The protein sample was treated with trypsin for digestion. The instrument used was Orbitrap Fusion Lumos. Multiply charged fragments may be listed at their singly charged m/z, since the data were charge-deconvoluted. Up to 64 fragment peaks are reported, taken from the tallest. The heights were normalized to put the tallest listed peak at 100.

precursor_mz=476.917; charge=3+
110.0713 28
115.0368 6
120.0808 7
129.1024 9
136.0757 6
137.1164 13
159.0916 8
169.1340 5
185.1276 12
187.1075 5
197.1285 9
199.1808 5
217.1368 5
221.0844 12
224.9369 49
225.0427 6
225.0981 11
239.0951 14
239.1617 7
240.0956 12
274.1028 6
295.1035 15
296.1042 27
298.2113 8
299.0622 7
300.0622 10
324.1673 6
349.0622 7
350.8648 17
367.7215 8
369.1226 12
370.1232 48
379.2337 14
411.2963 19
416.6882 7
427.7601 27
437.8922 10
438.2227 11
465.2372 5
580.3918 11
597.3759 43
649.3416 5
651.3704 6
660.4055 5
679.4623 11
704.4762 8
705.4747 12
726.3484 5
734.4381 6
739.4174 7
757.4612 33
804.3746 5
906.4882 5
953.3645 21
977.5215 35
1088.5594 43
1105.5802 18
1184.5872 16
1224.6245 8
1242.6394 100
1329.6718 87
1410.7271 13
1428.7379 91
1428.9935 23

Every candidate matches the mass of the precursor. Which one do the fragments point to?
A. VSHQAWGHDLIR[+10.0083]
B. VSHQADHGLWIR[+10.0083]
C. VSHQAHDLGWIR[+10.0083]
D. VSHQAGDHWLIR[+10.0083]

VSHQAGDHWLIR[+10.0083], option D. Matched ions (b and y): 10 for A, 11 for B, 9 for C and 14 for D.

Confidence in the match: 99%
What each peak is: 185.1276 -> y1, 298.2113 -> y2, 411.2963 -> y3, 597.3759 -> y4, 734.4381 -> y5, 367.7215 -> y5^2+, 906.4882 -> y7, 977.5215 -> y8, 1105.5802 -> y9, 1242.6394 -> y10, 1329.6718 -> y11, 187.1075 -> b2, 324.1673 -> b3, 416.6882 -> b8^2+, 1088.5594 -> y9-NH3, 1224.6245 -> y10-H2O, 1428.7379 -> precursor, 225.0981 -> internal SH, 110.0713 -> imm H, 159.0916 -> imm W